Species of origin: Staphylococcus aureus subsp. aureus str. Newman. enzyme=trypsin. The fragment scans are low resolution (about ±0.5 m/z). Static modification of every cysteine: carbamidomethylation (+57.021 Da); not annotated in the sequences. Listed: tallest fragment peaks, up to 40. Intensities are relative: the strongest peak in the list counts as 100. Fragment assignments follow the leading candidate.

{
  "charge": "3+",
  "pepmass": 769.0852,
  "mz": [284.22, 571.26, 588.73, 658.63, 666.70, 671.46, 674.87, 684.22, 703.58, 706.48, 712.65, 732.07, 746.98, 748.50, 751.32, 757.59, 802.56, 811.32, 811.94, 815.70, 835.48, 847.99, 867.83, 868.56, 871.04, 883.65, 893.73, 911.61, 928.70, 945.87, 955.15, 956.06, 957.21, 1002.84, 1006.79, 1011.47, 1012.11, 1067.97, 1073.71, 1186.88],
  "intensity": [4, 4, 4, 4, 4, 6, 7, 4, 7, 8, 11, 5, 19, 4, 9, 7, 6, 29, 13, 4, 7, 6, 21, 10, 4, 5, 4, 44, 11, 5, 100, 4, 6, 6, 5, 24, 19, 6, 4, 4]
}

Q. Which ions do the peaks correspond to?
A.
703.58,y11++
746.98,y12++ +S
811.32,y13++ +E
867.83,y14++ +I
911.61,y15++ +S
955.15,y16++ +S
1011.47,y17++ +L
674.87,y17+++
712.65,y18+++ +L
284.22,b3+ +GLL
571.26,b6+ +LSS
802.56,y13-H2O++

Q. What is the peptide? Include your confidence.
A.
* GLLLSSIESNDPVLYFEHK[Label:13C(6)15N(2)]K[Label:13C(6)15N(2)] 0.99

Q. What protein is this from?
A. Pyruvate dehydrogenase E1 component subunit beta (NWMN_1422, A0A0H3KGN6), residues 156 to 175.

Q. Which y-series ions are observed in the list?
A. y11, y12, y13, y14, y15, y16, y17 and y18.

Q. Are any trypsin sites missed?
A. None.